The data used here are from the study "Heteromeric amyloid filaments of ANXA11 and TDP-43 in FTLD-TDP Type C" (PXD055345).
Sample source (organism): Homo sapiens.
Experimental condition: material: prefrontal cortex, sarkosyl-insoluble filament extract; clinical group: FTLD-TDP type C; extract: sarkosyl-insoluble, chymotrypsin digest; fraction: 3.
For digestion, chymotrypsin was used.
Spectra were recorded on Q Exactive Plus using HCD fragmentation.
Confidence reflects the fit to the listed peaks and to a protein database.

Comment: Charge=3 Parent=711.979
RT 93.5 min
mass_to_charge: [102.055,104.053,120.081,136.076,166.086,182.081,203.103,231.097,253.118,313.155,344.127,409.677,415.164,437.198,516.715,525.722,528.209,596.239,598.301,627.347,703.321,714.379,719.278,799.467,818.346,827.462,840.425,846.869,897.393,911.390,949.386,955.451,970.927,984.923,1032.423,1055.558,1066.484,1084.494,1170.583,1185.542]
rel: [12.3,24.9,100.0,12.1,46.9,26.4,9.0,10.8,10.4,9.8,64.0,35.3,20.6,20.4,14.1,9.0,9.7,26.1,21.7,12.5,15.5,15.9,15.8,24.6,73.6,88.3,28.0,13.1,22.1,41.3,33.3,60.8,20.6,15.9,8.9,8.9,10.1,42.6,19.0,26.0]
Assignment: VGRC[Carbamidomethyl]TEDMTEDELREFF
Reliability: secure, 99%
Competing matches: none in contention
Modifications: carbamidomethylation on C4
Elemental formula: C89H136N24O33S2
Monoisotopic mass: 2132.9143 Da
Share of listed intensity explained: 61%
Taxon: Homo sapiens
Precursor neutral mass: 2132.915 Da
Order taken from the database: V1-E6, E12-L13
Fragment annotation: 166.086 (y1), 313.155 (y2), 598.301 (y4), 840.425 (y6), 955.451 (y7), 1084.494 (y8), 1185.542 (y9), 703.321 (b6), 818.346 (b7), 409.677 (b7^2), 949.386 (b8), 525.722 (b9^2), 846.869 (b14^2), 911.390 (b15^2), 984.923 (b16^2), 1066.484 (y8-H2O), 1032.423 (b9-H2O), 516.715 (b9-H2O^2), 203.103 (internal TE-CO), 231.097 (internal TE), 102.055 (immonium E), 104.053 (immonium M), 120.081 (immonium F)
Looks chimeric with: RELLDSLPMDAY, charge 2, m/z 711.85; its peaks: 182.081 (y1), 253.118 (y2), 596.239 (y5), 627.347 (b5), 714.379 (b6), 827.462 (b7), 1055.558 (b9), 1170.583 (b10)